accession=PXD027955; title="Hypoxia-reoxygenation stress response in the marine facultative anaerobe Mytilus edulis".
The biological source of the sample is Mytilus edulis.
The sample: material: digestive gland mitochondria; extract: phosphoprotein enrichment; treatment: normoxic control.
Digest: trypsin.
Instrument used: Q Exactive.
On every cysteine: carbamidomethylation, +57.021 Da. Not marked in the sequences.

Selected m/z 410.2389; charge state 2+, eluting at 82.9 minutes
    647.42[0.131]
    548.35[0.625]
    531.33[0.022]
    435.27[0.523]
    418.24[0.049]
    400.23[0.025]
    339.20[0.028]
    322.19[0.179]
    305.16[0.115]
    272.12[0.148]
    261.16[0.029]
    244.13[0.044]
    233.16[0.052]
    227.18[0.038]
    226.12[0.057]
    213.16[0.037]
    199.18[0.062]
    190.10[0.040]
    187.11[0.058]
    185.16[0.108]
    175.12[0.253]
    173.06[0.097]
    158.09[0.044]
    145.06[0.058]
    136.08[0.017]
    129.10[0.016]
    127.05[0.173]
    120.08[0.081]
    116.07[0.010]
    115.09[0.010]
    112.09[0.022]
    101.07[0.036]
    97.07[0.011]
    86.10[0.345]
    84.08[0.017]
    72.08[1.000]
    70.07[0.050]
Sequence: GDVLFIR
Certainty: 50%
Competing matches: GDLVFIR 10%; GDIVFLR 10%
Precursor neutral mass: 818.463 Da
Fragment ions (top candidate): y1 +R = 175.12, y3 +FI = 435.27, y4 +L = 548.35, y5 +V = 647.42, b2 +GD = 173.06, b3 +V = 272.12, y1-NH3 = 158.09, y3-NH3 = 418.24, y4-NH3 = 531.33, a2 = 145.06, a3 = 244.13, int(VL-CO) = 185.16, int(VL) = 213.16, int(LF-CO) = 233.16, int(LF) = 261.16, immonium V = 72.08, immonium L/I = 86.10, immonium R-NH3 = 112.09, immonium F = 120.08